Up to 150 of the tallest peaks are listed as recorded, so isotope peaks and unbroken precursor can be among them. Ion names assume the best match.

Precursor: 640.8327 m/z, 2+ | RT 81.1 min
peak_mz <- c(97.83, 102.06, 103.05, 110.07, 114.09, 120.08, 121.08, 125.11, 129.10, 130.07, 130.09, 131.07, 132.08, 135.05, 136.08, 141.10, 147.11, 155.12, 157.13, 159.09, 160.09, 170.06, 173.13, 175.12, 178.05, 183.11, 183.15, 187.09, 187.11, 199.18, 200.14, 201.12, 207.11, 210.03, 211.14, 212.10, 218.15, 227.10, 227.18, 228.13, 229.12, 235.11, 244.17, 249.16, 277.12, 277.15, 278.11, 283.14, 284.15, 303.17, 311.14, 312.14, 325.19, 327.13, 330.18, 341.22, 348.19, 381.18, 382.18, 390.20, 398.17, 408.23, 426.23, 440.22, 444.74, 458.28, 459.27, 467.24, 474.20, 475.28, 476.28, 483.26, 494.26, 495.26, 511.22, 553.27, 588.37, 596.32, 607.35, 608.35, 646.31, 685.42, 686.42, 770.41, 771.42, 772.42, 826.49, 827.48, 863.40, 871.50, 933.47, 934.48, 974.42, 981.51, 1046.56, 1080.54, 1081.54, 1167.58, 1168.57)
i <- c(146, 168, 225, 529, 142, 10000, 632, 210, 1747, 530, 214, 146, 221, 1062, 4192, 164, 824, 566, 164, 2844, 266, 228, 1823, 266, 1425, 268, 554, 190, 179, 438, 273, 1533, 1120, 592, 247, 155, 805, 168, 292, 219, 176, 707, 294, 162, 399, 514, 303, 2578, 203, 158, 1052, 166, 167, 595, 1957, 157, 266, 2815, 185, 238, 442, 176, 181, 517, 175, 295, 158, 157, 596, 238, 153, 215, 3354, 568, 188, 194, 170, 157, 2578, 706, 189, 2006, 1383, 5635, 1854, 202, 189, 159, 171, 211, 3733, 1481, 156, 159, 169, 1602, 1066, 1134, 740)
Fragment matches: 147.11 -> y_1 +K, 218.15 -> y_2 +A, 381.18 -> y_3 +M(+31.99), 494.26 -> y_4 +I, 607.35 -> y_5 +L, 770.41 -> y_6 +Y, 933.47 -> y_7 +Y, 467.24 -> y_7^2, 1080.54 -> y_8 +F, 1167.58 -> y_9 +S, 201.12 -> b_2 +LS, 348.19 -> b_3 +F, 129.10 -> y_1-18, 130.09 -> y_1-17, 200.14 -> y_2-18, 183.11 -> b_2-18, 330.18 -> b_3-18, 173.13 -> a_2, 199.18 -> LI-28 internal, 207.11 -> SF-28 internal, 227.18 -> LI internal, 235.11 -> SF internal, 249.16 -> YL-28 internal, 277.12 -> IM(+31.99) internal, 277.15 -> YL internal, 283.14 -> FY-28 internal, 311.14 -> FY internal, 327.13 -> YY internal, 398.17 -> SFY internal, 440.22 -> YYL internal, 474.20 -> FYY internal, 553.27 -> YLIM(+31.99) internal, 120.08 -> imm F, 136.08 -> imm Y, 121.08 -> imm F 13C, 284.15 -> FY-28 internal 13C, 312.14 -> FY internal 13C, 382.18 -> y_3 13C, 495.26 -> y_4 13C, 608.35 -> y_5 13C, 771.42 -> y_6 13C, 772.42 -> y_6 13C2, 934.48 -> y_7 13C
Shortlist:
1. LSFYYLIM(+31.99)AK	probable, 90%
Mods: dioxidation on M8
Chemical formula: C62H93N11O16S
Calculated mass: 1279.6522 Da
Precursor error: -1.1 ppm
Cleavages seen: 9 of 9
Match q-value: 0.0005
Source protein: Alpha-2-macroglobulin (A2M, P01023)
Location: 493-502
Species: Homo sapiens
Precursor neutral mass: 1279.651 Da

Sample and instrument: Species of origin: Homo sapiens. Plasma proteomics of biologic-naive axial spondyloarthritis patients before and during treatment with the TNF inhibitor adalimumab, sampled at baseline, day 3-5, week 2 and week 14. Patients were classified as responders or non-responders by ASAS20 at week 14 to find markers of treatment effect and response. Conditions of this sample: material: depleted plasma; treatment: adalimumab; clinical group: axial spondyloarthritis, responder. The protein sample was treated with trypsin for digestion. Instrument for these spectra: Q Exactive HF.